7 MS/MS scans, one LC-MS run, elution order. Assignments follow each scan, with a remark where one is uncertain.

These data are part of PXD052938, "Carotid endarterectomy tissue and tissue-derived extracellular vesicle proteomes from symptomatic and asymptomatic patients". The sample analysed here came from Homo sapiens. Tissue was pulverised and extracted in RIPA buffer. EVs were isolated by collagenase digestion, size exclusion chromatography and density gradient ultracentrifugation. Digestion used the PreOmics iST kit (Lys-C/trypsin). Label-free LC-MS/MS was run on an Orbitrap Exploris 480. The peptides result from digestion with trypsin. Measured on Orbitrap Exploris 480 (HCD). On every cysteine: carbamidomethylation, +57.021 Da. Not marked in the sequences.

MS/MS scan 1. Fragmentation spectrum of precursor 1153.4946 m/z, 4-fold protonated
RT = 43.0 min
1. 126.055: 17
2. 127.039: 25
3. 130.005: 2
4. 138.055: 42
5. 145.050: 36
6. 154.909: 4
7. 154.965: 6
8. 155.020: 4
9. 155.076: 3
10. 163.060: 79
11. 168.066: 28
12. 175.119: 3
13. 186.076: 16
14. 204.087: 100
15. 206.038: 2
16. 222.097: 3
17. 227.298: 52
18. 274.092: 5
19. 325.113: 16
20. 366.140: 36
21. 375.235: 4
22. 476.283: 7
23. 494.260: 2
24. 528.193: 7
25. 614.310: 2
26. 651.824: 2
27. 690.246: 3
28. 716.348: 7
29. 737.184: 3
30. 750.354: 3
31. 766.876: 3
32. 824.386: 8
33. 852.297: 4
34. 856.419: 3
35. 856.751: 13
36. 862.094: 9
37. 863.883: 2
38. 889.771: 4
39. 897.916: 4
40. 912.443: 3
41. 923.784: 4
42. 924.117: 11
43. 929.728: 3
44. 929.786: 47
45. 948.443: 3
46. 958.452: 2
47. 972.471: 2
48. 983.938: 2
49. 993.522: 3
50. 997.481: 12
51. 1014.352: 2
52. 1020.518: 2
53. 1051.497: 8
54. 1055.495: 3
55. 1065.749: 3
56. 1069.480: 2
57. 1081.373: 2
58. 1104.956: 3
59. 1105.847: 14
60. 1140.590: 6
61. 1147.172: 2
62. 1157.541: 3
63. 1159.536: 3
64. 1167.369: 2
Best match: SLDRHLYTTTGGETDFTN(HexNAc2Hex10)VTSLR (prob. 0.90)
Annotated peaks: 138.055 = HexNAc fragment oxonium, 168.066 = HexNAc-2H2O oxonium, 175.119 = y1, 186.076 = HexNAc-H2O oxonium, 204.087 = HexNAc oxonium, 366.140 = HexHexNAc oxonium, 375.235 = y3, 476.283 = y4, 528.193 = Hex2HexNAc oxonium, 614.310 = b11-H2O++, 651.824 = b12++, 716.348 = b13++, 766.876 = b14++, 824.386 = b15++, 862.094 = Y0+++, 897.916 = b16++, 929.786 = Y1+++, 948.443 = b17++, 997.481 = Y2+++, 1051.497 = Y3+++, 1159.536 = Y5+++

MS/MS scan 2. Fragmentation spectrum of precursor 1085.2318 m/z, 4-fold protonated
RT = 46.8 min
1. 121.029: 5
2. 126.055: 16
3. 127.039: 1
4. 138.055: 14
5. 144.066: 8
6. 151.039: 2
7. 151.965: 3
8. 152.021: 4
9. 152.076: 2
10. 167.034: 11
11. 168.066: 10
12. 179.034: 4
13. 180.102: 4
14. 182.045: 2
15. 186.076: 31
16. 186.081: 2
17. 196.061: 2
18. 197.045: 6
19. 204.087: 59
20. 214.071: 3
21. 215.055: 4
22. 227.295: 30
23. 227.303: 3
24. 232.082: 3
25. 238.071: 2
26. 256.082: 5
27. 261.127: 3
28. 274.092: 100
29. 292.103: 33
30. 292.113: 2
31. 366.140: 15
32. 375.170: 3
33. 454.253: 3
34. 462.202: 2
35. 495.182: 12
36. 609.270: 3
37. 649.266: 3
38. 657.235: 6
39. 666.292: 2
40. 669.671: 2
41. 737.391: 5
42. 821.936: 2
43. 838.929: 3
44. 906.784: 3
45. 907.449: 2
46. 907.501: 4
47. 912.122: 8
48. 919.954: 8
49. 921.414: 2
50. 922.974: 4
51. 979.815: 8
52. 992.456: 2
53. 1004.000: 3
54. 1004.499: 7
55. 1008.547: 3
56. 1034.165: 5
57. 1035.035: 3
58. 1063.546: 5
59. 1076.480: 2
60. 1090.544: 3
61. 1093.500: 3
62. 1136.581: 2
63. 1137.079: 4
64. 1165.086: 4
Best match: IM(ox)NSFGPSAATPAPPGVDTPPPSRPEK and O-linked sugar of composition HexNAc2Hex2NeuAc3 (+1603.551 Da), position not fixed by the fragments (prob. 0.90)
Annotated peaks: 138.055 = HexNAc fragment oxonium, 144.066 = HexNAc fragment oxonium, 168.066 = HexNAc-2H2O oxonium, 186.076 = HexNAc-H2O oxonium, 204.087 = HexNAc oxonium, 261.127 = b2, 274.092 = NeuAc-H2O oxonium, 292.103 = NeuAc oxonium, 366.140 = HexHexNAc oxonium, 375.170 = b3, 454.253 = y8++, 462.202 = b4, 609.270 = b5, 649.266 = b6-NH3, 657.235 = HexHexNAcNeuAc oxonium, 666.292 = b6, 737.391 = y14++, 907.501 = y8, 912.122 = Y0+++, 921.414 = b9, 979.815 = Y1+++, 992.456 = b10, 1008.547 = y9, 1035.035 = y21++, 1063.546 = y22++, 1076.480 = b11-NH3, 1093.500 = b11, 1137.079 = y23++

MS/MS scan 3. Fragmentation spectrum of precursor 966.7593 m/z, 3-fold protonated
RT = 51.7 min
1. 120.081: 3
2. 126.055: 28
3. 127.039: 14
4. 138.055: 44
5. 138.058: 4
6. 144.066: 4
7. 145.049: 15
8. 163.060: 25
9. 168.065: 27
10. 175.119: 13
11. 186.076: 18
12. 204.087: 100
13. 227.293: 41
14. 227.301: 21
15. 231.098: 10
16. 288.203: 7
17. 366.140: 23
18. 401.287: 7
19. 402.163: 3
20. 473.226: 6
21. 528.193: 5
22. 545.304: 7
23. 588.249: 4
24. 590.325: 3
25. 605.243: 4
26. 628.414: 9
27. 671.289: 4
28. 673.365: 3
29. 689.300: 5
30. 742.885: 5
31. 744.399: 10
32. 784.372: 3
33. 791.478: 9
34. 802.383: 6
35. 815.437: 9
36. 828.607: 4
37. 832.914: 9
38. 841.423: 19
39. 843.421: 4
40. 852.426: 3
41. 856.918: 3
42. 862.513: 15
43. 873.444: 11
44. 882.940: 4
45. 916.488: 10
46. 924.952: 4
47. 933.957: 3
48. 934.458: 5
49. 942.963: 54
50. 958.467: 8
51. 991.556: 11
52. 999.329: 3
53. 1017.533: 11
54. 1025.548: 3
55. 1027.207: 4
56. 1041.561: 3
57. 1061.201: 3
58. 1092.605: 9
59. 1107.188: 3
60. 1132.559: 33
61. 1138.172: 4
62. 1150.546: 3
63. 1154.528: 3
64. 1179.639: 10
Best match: TAN(HexNAc2Hex5)DTSTEAYNLLLR (prob. 0.90)
Annotated peaks: 138.055 = HexNAc fragment oxonium, 144.066 = HexNAc fragment oxonium, 168.065 = HexNAc-2H2O oxonium, 175.119 = y1, 186.076 = HexNAc-H2O oxonium, 204.087 = HexNAc oxonium, 231.098 = int TE, 288.203 = y2, 366.140 = HexHexNAc oxonium, 401.287 = y3, 402.163 = b4, 528.193 = Hex2HexNAc oxonium, 590.325 = y10++, 628.414 = y5, 791.478 = y6, 841.423 = Y0++, 862.513 = y7, 942.963 = Y1++, 991.556 = y8, 1092.605 = y9, 1179.639 = y10

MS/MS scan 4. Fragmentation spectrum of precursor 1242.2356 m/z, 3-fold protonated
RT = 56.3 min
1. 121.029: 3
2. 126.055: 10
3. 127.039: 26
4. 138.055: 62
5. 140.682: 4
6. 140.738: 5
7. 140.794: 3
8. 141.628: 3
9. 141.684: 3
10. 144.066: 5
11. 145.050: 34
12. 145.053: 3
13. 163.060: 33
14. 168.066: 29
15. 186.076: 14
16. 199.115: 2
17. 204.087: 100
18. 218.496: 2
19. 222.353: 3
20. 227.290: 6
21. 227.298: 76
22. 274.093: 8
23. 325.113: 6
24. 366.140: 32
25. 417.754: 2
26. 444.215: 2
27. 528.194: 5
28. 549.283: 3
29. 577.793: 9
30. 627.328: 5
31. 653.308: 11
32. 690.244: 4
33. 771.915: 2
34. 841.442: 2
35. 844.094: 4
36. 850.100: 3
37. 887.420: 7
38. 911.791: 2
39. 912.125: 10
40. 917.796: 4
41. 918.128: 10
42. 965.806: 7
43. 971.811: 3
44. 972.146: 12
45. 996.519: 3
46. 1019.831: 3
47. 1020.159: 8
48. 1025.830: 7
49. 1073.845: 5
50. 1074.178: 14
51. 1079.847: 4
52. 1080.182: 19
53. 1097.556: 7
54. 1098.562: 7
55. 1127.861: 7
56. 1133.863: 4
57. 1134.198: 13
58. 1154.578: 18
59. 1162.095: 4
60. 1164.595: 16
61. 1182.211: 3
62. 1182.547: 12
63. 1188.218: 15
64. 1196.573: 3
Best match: QPQPN(HexNAc2Hex6)VSELVVGPLPHPSYMR isolated at M+1 (prob. 0.90)
Annotated peaks: 138.055 = HexNAc fragment oxonium, 144.066 = HexNAc fragment oxonium, 168.066 = HexNAc-2H2O oxonium, 186.076 = HexNAc-H2O oxonium, 204.087 = HexNAc oxonium, 366.140 = HexHexNAc oxonium, 444.215 = y7++, 528.194 = Hex2HexNAc oxonium, 549.283 = y9++, 577.793 = y10++, 627.328 = y11++, 653.308 = y5, 841.442 = y15++, 850.100 = Y1+++, 887.420 = y7, 917.796 = Y2+++, 918.128 = Y2+++ isotope, 971.811 = Y3+++, 972.146 = Y3+++ isotope, 996.519 = y18++, 1025.830 = Y4+++, 1079.847 = Y5+++, 1080.182 = Y5+++ isotope, 1097.556 = y9, 1098.562 = y9 isotope, 1154.578 = y10

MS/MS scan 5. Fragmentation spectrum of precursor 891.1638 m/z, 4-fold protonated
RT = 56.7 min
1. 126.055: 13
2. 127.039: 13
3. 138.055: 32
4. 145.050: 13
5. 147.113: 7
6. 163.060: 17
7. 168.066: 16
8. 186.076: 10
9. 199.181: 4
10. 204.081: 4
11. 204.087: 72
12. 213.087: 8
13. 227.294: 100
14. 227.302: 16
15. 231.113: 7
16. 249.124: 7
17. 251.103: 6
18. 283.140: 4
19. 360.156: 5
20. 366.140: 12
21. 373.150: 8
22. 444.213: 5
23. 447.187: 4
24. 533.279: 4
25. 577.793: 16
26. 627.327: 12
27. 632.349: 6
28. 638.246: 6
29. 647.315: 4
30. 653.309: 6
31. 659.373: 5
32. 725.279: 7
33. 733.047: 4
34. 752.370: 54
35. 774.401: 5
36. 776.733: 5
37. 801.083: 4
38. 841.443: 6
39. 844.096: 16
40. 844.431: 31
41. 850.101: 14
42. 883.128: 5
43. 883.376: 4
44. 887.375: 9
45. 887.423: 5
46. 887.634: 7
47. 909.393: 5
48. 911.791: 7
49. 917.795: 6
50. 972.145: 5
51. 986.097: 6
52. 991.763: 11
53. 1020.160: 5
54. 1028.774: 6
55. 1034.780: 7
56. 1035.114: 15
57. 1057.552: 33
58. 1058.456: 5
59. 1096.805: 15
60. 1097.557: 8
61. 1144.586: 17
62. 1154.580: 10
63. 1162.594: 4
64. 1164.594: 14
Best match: QPQPN(HexNAc2Hex5)VSELVVGPLPHPSYMR (prob. 0.90)
Annotated peaks: 138.055 = HexNAc fragment oxonium, 168.066 = HexNAc-2H2O oxonium, 186.076 = HexNAc-H2O oxonium, 204.087 = HexNAc oxonium, 366.140 = HexHexNAc oxonium, 444.213 = y7++, 577.793 = y10++, 627.327 = y11++, 647.315 = b6-NH3, 653.309 = y5, 841.443 = y15++, 850.101 = Y1+++, 887.423 = y7, 917.795 = Y2+++, 1097.557 = y9, 1154.580 = y10

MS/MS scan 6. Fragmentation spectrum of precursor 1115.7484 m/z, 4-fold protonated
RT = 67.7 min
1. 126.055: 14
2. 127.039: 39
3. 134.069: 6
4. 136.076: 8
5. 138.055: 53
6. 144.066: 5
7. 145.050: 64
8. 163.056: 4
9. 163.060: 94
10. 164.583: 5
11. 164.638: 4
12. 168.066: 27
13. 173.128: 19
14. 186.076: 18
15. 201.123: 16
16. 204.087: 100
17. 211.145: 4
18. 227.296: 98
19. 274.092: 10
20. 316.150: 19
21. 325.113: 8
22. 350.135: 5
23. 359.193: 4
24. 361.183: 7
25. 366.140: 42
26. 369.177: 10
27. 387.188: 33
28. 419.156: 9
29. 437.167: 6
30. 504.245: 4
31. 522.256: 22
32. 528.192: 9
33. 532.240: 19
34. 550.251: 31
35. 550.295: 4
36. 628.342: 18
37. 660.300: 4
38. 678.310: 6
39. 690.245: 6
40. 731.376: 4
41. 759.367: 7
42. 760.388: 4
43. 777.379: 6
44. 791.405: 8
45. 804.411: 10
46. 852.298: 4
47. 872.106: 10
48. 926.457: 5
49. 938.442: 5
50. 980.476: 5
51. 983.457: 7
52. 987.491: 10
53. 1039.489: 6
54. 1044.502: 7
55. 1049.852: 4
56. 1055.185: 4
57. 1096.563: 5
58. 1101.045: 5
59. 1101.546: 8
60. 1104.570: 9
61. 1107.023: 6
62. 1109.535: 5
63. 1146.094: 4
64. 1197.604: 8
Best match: SLDAYPILNQAQALEN(HexNAc2Hex8)HTEVQFQK (prob. 0.90)
Annotated peaks: 136.076 = imm(Y), 138.055 = HexNAc fragment oxonium, 144.066 = HexNAc fragment oxonium, 168.066 = HexNAc-2H2O oxonium, 173.128 = a2, 186.076 = HexNAc-H2O oxonium, 201.123 = b2, 204.087 = HexNAc oxonium, 211.145 = int PI, 316.150 = b3, 350.135 = int DAY, 359.193 = a4, 366.140 = HexHexNAc oxonium, 369.177 = b4-H2O, 387.188 = b4, 504.245 = int EVQF, 522.256 = a5, 528.192 = Hex2HexNAc oxonium, 532.240 = b5-H2O, 550.251 = b5, 550.295 = y4, 760.388 = b7, 987.491 = Y1+++, 1055.185 = Y2+++

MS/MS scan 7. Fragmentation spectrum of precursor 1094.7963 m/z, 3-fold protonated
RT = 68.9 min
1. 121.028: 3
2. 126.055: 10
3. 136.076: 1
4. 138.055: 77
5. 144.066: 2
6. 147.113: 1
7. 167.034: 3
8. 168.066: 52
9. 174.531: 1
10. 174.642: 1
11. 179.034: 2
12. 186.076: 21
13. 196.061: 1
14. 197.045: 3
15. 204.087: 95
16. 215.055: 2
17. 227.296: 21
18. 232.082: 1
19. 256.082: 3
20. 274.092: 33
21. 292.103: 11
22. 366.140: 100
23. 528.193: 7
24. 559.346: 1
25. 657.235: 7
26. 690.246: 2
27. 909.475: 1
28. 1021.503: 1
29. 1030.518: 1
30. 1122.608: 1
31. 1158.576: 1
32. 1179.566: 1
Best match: no confident match